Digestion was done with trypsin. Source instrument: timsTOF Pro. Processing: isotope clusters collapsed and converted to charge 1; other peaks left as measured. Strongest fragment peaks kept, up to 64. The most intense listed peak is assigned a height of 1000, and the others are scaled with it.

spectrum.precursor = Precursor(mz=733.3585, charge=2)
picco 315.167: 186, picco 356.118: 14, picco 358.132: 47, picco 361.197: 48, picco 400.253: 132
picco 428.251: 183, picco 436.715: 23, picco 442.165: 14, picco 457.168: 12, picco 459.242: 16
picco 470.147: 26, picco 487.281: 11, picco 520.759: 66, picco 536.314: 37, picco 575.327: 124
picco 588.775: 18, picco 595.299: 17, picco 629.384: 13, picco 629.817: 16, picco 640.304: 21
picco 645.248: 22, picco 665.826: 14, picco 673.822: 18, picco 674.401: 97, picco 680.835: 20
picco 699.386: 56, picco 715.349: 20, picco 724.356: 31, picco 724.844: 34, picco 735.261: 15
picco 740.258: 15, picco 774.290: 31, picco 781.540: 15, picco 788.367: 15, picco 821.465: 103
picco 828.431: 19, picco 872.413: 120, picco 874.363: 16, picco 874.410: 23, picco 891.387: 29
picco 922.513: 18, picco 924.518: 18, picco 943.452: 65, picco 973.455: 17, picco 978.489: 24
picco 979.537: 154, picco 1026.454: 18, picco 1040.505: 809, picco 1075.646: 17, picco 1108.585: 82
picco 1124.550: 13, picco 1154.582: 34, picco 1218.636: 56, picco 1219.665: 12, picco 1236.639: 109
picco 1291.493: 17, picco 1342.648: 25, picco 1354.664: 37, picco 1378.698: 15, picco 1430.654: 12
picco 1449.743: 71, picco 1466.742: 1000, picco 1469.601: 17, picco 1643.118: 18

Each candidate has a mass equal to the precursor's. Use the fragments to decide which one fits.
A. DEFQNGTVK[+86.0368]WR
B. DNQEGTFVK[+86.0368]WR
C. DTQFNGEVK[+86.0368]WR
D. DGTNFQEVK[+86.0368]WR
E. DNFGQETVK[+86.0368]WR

B, peptide DNQEGTFVK[+86.0368]WR. How many b and y ions match? 4 for A, 11 for B, 4 for C, 4 for D and 5 for E.

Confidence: probable, 90%
Peak identities: b3+ = 358.132 | y2+ = 361.197 | b4-NH3+ = 470.147 | y3+ = 575.327 | b6+ = 645.248 | y4+ = 674.401 | precursor-H2O++ = 724.356 | precursor-NH3++ = 724.844 | y5+ = 821.465 | b8-NH3+ = 874.363 | b8+ = 891.387 | y6+ = 922.513 | y7+ = 979.537 | y8+ = 1108.585 | y9-H2O+ = 1218.636 | y9+ = 1236.639